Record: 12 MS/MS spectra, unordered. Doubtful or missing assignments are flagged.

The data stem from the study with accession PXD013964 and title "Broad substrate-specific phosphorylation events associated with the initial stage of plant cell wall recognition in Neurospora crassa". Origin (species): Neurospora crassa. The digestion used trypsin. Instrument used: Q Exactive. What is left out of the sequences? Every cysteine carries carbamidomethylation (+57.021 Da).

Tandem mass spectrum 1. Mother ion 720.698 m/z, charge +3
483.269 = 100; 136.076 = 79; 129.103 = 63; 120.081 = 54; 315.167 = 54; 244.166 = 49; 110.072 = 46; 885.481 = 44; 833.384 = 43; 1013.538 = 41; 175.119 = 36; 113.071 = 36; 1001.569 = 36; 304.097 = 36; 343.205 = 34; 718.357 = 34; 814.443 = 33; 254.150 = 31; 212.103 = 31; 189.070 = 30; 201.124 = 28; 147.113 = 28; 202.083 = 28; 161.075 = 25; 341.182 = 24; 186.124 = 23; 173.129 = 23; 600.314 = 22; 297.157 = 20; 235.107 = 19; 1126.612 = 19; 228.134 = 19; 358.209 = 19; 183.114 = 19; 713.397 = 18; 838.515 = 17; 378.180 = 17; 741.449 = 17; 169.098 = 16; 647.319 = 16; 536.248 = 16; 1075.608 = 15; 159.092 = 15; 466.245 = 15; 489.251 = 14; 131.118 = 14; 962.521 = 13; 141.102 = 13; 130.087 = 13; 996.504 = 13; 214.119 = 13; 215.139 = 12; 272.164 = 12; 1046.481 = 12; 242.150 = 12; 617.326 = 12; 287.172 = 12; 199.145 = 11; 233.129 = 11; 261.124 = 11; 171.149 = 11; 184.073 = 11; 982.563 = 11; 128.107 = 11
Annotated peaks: no ion series assigned
Top hit: no confident match

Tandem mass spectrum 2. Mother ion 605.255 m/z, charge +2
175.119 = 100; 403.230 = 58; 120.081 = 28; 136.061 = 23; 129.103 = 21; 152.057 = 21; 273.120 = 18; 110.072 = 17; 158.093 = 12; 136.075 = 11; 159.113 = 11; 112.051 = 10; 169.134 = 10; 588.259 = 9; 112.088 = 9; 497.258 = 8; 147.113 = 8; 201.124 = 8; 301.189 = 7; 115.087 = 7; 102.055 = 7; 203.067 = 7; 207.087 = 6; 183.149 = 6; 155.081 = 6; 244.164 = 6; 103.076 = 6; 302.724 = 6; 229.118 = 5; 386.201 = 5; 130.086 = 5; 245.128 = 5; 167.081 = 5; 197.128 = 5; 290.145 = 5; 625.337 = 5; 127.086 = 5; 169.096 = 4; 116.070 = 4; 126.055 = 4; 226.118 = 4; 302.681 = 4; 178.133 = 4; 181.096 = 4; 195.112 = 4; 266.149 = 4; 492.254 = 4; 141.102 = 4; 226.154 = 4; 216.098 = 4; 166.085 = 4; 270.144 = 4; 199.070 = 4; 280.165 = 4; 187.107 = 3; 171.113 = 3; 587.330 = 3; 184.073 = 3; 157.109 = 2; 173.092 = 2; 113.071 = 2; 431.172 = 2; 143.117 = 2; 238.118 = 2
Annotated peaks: no ion series assigned
Top hit: none found

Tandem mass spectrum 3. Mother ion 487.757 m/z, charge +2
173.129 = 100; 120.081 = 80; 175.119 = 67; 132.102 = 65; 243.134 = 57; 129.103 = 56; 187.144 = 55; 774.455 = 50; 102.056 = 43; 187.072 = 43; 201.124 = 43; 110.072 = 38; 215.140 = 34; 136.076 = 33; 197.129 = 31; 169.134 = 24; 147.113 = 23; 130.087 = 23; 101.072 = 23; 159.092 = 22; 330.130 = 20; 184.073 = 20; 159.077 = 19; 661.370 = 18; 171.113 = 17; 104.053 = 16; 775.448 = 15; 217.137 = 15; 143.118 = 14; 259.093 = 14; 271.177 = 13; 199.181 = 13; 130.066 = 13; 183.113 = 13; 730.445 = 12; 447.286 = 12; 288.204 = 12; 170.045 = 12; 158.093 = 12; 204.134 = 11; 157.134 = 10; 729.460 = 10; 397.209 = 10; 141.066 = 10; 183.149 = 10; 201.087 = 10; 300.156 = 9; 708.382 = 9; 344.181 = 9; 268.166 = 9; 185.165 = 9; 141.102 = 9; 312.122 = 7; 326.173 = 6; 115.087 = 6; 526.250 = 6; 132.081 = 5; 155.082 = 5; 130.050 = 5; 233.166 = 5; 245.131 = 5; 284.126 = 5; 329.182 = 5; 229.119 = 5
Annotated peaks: y1 +L 132.102 | b2 +TL 215.140 | b3 +E 344.181 | y2-H2O 243.134 | y3-H2O 300.156 | b2-H2O 197.129 | b3-H2O 326.173 | b5-H2O 526.250 | a2 187.144 | immonium E 102.056
Top hit: TLEEALGEL (prob. 45%)

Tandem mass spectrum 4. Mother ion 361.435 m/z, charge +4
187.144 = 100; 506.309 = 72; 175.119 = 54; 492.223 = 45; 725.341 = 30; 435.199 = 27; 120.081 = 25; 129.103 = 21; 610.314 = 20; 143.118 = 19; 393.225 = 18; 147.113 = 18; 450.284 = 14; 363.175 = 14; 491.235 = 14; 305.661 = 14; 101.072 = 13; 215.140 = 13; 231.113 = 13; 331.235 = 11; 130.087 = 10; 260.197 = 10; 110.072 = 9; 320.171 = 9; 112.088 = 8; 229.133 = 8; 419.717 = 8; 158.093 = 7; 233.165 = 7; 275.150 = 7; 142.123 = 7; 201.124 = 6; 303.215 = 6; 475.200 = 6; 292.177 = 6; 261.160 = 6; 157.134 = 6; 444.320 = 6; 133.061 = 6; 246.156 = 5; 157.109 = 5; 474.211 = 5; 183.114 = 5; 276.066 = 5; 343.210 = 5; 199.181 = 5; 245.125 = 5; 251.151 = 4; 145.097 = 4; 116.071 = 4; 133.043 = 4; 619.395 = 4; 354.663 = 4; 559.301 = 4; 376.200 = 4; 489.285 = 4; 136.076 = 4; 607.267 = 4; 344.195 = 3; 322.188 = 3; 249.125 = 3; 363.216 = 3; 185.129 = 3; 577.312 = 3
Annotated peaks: no ion series assigned
Top hit: no confident match

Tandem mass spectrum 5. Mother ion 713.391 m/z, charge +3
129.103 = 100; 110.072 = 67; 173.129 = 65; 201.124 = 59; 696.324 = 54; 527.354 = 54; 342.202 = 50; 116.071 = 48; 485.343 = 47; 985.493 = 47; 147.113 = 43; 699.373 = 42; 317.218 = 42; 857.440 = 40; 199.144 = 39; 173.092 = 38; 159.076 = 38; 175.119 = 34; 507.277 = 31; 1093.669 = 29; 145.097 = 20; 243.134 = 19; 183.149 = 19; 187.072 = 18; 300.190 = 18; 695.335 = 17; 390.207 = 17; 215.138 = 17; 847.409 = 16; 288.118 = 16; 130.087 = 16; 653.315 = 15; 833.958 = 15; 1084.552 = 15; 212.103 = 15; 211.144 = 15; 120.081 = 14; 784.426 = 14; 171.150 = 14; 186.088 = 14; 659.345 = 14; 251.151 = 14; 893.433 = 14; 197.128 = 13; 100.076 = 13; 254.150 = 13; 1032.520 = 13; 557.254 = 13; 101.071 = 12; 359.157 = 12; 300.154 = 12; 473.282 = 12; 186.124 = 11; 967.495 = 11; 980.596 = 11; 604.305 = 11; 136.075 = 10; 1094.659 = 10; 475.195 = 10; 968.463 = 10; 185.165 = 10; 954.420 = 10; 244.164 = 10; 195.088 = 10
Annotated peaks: no ion series assigned
Top hit: unknown

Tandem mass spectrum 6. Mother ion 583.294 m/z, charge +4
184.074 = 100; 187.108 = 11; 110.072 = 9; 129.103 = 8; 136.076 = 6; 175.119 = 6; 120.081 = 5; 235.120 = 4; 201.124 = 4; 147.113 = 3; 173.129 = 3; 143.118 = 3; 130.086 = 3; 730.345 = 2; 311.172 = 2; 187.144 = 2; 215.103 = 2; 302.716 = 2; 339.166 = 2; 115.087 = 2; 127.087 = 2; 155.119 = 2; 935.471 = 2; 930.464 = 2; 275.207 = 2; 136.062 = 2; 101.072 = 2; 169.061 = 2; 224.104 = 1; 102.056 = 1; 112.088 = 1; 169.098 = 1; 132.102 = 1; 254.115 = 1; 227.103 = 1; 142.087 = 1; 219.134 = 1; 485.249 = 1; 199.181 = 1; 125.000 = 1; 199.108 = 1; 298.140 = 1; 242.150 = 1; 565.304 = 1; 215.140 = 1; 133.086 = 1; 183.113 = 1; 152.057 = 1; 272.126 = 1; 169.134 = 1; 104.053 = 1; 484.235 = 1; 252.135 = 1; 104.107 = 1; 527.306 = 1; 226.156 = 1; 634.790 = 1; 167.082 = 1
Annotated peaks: no ion series assigned
Top hit: unidentified

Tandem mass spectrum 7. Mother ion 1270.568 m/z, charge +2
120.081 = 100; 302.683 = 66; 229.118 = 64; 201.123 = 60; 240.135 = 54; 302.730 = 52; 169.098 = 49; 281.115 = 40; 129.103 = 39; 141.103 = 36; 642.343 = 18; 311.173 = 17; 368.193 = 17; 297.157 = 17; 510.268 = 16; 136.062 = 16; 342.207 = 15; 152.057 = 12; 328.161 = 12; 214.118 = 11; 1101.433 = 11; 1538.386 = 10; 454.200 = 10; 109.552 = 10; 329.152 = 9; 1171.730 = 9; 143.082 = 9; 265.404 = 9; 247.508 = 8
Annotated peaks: no ion series assigned
Top hit: none found

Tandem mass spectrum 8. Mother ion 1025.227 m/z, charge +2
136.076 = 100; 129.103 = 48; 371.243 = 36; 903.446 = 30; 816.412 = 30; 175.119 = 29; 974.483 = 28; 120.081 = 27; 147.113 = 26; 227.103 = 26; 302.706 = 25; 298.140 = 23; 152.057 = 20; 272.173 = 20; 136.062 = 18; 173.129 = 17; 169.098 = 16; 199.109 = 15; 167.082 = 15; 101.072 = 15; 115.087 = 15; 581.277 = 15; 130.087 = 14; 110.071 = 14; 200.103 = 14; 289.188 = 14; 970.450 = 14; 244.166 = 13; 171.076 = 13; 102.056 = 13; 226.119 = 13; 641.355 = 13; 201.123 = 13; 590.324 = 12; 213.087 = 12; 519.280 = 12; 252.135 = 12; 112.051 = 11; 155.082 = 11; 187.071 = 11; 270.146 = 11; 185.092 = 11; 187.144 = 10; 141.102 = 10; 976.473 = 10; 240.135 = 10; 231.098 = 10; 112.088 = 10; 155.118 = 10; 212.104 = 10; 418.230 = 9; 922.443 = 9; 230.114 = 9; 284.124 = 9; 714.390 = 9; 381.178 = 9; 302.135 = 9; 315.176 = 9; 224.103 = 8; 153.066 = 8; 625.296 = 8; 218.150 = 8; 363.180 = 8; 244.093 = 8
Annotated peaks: no ion series assigned
Top hit: no reliable match

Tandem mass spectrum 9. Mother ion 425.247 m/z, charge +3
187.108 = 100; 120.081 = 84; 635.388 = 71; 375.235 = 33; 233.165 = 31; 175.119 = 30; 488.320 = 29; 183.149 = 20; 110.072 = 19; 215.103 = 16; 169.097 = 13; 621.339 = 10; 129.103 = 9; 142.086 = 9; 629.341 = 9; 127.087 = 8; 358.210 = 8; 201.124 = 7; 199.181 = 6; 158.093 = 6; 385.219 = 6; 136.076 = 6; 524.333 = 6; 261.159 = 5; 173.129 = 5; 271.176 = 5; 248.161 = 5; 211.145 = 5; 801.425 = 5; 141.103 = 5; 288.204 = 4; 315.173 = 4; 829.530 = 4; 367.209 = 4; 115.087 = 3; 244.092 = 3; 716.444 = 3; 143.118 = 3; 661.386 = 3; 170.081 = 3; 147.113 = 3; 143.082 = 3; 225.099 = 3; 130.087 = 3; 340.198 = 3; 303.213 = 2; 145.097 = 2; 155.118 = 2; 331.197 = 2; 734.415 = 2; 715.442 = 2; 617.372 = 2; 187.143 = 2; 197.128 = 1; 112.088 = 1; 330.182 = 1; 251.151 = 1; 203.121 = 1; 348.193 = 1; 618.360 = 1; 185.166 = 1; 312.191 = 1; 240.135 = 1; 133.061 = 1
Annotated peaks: no ion series assigned
Top hit: none found

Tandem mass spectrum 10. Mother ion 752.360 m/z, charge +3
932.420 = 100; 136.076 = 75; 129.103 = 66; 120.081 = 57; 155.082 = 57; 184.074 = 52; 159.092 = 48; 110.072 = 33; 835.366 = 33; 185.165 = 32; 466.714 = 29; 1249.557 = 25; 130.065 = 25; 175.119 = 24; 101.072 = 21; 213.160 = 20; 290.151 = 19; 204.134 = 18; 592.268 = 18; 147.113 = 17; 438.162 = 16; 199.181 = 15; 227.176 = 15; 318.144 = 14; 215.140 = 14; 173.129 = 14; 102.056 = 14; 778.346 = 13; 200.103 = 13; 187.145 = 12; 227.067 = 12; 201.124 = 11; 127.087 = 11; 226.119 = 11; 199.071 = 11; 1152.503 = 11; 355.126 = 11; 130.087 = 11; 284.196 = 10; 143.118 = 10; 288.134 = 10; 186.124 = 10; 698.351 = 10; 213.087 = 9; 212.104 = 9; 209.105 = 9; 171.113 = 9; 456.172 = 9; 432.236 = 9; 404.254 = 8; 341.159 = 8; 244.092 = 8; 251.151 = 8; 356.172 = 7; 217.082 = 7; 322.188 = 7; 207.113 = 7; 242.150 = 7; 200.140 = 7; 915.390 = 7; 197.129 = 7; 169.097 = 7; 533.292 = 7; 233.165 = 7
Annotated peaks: no ion series assigned
Top hit: no reliable match

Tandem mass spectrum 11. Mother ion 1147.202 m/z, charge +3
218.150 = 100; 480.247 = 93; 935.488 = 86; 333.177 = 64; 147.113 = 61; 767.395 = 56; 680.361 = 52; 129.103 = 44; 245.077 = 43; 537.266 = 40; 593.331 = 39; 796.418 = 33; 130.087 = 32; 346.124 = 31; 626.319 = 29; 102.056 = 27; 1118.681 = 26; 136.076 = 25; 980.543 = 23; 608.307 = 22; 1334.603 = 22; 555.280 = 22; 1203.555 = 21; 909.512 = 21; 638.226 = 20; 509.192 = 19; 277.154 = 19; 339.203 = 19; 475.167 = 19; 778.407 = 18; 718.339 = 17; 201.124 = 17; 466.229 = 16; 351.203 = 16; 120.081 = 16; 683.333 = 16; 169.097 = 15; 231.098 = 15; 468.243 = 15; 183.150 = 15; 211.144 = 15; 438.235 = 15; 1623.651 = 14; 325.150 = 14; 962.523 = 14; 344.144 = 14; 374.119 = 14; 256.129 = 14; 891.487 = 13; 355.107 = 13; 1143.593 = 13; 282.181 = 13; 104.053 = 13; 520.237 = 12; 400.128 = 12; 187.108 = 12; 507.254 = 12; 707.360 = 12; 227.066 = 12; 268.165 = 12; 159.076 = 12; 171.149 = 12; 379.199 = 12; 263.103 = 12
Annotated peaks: no ion series assigned
Top hit: no peptide assigned

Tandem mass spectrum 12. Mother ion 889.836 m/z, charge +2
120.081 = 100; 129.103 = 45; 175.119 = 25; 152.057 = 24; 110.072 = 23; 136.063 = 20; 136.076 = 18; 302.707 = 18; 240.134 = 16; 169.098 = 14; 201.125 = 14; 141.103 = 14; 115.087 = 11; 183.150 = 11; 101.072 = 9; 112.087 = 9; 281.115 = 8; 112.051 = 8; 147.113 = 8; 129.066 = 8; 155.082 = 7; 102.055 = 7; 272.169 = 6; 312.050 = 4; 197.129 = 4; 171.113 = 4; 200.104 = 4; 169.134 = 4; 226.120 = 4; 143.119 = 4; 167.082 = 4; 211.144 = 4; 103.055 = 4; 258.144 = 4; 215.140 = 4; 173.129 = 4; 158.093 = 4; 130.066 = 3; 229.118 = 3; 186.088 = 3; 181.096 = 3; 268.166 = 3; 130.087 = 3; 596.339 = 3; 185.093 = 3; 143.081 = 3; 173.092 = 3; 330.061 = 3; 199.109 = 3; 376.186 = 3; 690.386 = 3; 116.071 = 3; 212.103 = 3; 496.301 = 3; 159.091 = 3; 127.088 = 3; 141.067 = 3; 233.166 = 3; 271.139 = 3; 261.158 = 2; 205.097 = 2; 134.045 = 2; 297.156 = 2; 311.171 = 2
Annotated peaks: no ion series assigned
Top hit: none found